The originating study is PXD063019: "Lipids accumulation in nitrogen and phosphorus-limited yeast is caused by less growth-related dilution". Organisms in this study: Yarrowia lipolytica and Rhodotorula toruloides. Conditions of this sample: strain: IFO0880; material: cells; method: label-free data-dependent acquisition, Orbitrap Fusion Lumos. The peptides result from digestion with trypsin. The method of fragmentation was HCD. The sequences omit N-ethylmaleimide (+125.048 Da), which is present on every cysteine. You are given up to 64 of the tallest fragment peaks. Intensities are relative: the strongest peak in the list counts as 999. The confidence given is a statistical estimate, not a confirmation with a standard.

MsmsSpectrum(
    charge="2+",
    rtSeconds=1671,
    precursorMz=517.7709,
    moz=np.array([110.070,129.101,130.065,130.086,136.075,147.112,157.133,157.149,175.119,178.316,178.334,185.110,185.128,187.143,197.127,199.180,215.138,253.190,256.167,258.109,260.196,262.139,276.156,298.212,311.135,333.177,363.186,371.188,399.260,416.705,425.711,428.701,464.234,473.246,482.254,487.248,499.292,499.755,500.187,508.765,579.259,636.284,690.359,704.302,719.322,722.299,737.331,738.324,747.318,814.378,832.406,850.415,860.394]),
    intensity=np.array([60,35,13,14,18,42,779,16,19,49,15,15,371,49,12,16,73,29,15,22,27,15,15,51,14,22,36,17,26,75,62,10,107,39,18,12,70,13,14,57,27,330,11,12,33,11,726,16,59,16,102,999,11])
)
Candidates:
- AILTGDTSEK	99%
Modifications: none; Calculated monoisotopic mass: 1033.5292 Da; Precursor error: -1.8 ppm; Intensity explained: 87%; Measured neutral mass: 1033.527 Da; Cleavage: one end was not made by the enzyme
Peak assignments: 850.415 -> y8 | 157.133 -> a2 | 737.331 -> y7 | 185.128 -> b2 | 636.284 -> y6 | 464.234 -> y4 | 832.406 -> y8-H2O | 416.705 -> y8-H2O 2+ | 215.138 -> LT internal | 425.711 -> y8 2+ | 508.765 -> p-H2O 2+ | 298.212 -> b3 | 187.143 -> LT-CO internal | 147.112 -> y1 | 473.246 -> y9-H2O 2+ | 363.186 -> y3 | 129.101 -> y1-H2O | 719.322 -> y7-H2O | 579.259 -> y5 | 399.260 -> b4 | 482.254 -> y9 2+ | 276.156 -> y2 | 130.086 -> y1-NH3 | 197.127 -> LT-H2O internal